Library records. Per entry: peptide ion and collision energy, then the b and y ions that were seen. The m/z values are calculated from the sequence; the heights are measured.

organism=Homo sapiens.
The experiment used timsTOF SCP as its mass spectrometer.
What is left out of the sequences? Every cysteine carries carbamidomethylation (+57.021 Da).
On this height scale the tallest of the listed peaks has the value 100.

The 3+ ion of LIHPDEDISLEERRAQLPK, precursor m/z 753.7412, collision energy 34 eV
364.2343 100 b3
461.2871 62 b4
720.4201 69 y12++
820.3835 42 b7
948.4947 81 y16++
1017.0242 44 y17++

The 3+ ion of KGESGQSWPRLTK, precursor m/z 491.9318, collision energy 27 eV
400.7425 62 y6++
459.2198 52 b5
517.3456 36 y4
536.7985 72 y9++
557.2755 100 b10++
580.3146 67 y10++
587.2784 44 b6
613.8174 48 b11++
614.3984 98 y5
644.8359 59 y11++
673.3466 96 y12++
674.3104 41 b7
860.3897 43 b8

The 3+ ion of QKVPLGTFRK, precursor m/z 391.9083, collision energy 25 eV
276.1686 100 y4++
303.2139 39 y2
356.2292 69 b3
436.2554 58 b8++
551.3300 63 y4
608.3515 80 y5
721.4355 44 y6
818.4883 58 y7

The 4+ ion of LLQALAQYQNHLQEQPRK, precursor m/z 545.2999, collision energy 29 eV
355.2340 29 b3
400.2667 37 y3
518.2883 19 y8++
528.3253 33 y4
539.3552 21 b5
610.3923 23 b6
639.3391 31 y10++
657.3679 29 y5
720.8707 100 y11++
784.9000 51 y12++
785.4265 35 y6
820.4186 44 y13++
876.9606 22 y14++
898.5105 21 y7

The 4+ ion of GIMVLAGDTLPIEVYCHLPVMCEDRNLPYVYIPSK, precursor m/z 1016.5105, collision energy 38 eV
401.2217 67 b4
514.3058 22 b5
540.3104 49 y9++
585.3429 100 b6
642.3643 28 b7
757.3913 49 b8

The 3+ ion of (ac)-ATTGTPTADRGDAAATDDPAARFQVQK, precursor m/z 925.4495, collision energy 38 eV
275.1714 64 y2
373.1718 50 b4
502.2984 29 y4
522.8011 100 y9++
1151.0646 45 y22++

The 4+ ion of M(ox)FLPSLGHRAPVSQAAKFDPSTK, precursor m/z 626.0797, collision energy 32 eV
295.1111 82 b2
335.1925 48 y3
408.1952 69 b3
432.2453 77 y4
447.2400 100 y8++
482.7585 68 y9++
547.2722 35 y5
590.3038 74 y11++
592.2800 41 b5
694.3406 40 y6
804.9194 79 b15++
822.4356 45 y7
893.4727 40 y8
955.5157 53 y18++
964.5098 49 y9
1047.5582 56 y20++

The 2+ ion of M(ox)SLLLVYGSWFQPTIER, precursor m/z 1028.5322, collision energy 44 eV
304.1616 47 y2
348.1588 63 b3
461.2428 49 b4
574.3269 6 b5
615.3461 29 y5
673.3953 100 b6
743.4046 33 y6
836.4586 35 b7
890.4730 26 y7

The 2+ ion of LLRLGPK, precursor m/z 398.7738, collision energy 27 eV
301.1870 90 y3
383.2765 69 b3
414.2711 24 y4
553.3820 79 b5
570.3722 100 y5
683.4563 68 y6

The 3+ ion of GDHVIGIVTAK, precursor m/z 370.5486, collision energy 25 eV
310.1146 53 b3
319.1976 44 y3
409.1830 69 b4
418.2660 100 y4
522.2671 49 b5
579.2885 54 b6
588.3715 21 y6

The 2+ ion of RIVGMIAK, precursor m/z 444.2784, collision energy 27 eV
331.2340 58 y3
426.2823 62 b4
557.3228 100 b5
670.4069 98 b6
741.4440 35 b7